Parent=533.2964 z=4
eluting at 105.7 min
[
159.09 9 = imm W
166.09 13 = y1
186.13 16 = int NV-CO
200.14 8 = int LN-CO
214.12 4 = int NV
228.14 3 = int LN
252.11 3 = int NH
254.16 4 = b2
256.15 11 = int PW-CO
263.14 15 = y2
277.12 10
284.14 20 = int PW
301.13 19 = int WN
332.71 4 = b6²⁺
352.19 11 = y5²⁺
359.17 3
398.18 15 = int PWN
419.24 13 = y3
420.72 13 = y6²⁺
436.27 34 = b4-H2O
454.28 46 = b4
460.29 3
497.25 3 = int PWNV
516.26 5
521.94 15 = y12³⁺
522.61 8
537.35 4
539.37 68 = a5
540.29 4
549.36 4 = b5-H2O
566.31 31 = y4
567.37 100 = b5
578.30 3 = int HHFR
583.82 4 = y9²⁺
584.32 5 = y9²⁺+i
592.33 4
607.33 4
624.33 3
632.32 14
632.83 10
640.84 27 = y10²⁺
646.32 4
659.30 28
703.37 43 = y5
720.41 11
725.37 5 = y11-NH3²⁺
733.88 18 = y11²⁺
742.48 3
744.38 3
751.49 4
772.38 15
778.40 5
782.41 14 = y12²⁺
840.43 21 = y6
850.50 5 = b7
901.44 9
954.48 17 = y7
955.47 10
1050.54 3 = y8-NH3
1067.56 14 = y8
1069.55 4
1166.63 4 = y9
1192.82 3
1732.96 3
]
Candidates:
#1 RPLSLPWNVLNHHFRPF 0.99
Modifications: none
Formula: C102H148N30O21
Matched intensity: 79%
Bond coverage: 14 of 16
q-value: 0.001
Measured neutral mass: 2129.156 Da
Order not shown by the fragments: R1-P2, L3-S4

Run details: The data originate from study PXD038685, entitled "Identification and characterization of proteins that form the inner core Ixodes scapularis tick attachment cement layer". The study's record names Ixodes scapularis and Oryctolagus cuniculus. Sample conditions: extract: urea protein extract, trypsin digest. Digestion protease: trypsin. Which instrument? Q Exactive HF.